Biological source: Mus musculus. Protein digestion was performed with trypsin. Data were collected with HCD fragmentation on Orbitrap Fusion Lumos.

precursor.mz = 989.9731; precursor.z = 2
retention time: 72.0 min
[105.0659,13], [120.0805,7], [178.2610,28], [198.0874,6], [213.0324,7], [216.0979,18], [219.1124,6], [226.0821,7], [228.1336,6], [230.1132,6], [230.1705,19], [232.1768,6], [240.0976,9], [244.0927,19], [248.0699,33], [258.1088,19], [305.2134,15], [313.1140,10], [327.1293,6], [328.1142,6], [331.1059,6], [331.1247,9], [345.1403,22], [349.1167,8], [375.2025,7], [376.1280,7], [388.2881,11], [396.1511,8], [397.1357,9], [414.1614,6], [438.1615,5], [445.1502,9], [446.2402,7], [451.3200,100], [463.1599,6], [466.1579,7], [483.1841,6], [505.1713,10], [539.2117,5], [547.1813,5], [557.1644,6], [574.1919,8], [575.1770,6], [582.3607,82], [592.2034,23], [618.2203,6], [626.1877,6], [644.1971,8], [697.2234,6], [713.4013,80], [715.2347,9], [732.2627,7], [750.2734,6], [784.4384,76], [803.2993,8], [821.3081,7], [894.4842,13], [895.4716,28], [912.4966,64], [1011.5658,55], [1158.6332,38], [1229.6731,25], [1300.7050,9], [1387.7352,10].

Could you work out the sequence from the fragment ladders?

The neutral mass of the precursor (m/z 989.9731, 2+) is 1977.932 Da.

y ions, from the C-terminus, starting at water plus a proton (19.018):
y1 451.3200: +432.3022 = K(+304.21)
y2 582.3607: +131.0407 = M
y3 713.4013: +131.0406 = M
y4 784.4384: +71.0371 = A
y5 912.4966: +128.0582 = Q
y6 1011.5658: +99.0692 = V
y7 1158.6332: +147.0674 = F
y8 1229.6731: +71.0399 = A
y9 1300.7050: +71.0319 = A
y10 1387.7352: +87.0302 = S
From the final y ion to the full peptide (MH+): 591.20 = a gap of unknown composition

b ladder, read from the N-terminal end, beginning with a proton (1.007):
b2 248.0699: +247.0626 = a gap (could be C(+57.02) + S, in either order)
b3 349.1167: +101.0468 = T
b4 463.1599: +114.0432 = N
b5 592.2034: +129.0435 = E
b7 750.2734: +158.0700 = a gap (could be A + S, or G + T, in either order)
b8 821.3081: +71.0347 = A

From these steps alone: [247.0626]TNESAAFVQAMMK(tmtpro).

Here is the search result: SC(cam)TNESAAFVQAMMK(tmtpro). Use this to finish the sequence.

SC(cam) accounts for the 247.0626 gap (calc. 247.063).
Total: 1977.928 Da calculated, 1977.932 Da from the precursor.

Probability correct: 0.99
Annotated peaks:
* 120.0805 = imm. F
* 198.0874 = int. TN-H2O
* 216.0979 = int. TN
* 219.1124 = int. AF
* 226.0821 = int. NE-H2O
* 228.1336 = int. VQ
* 230.1132 = int. SAA
* 244.0927 = int. NE
* 248.0699 = b2
* 305.2134 = cleaved tag
* 313.1140 = int. NES-H2O
* 327.1293 = int. TNE-H2O
* 331.1059 = b3-H2O
* 331.1247 = int. NES
* 345.1403 = int. TNE
* 349.1167 = b3
* 375.2025 = int. FVQ
* 376.1280 = int. C(cam)TN
* 445.1502 = b4-H2O
* 446.2402 = int. AFVQ
* 451.3200 = y1
* 463.1599 = b4
* 505.1713 = int. C(cam)TNE
* 574.1919 = b5-H2O
* 575.1770 = b5-NH3
* 582.3607 = y2
* 592.2034 = b5
* 713.4013 = y3
* 732.2627 = b7-H2O
* 750.2734 = b7
* 784.4384 = y4
* 803.2993 = b8-H2O
* 821.3081 = b8
* 895.4716 = y5-NH3
* 912.4966 = y5
* 1011.5658 = y6
* 1158.6332 = y7
* 1229.6731 = y8
* 1300.7050 = y9
* 1387.7352 = y10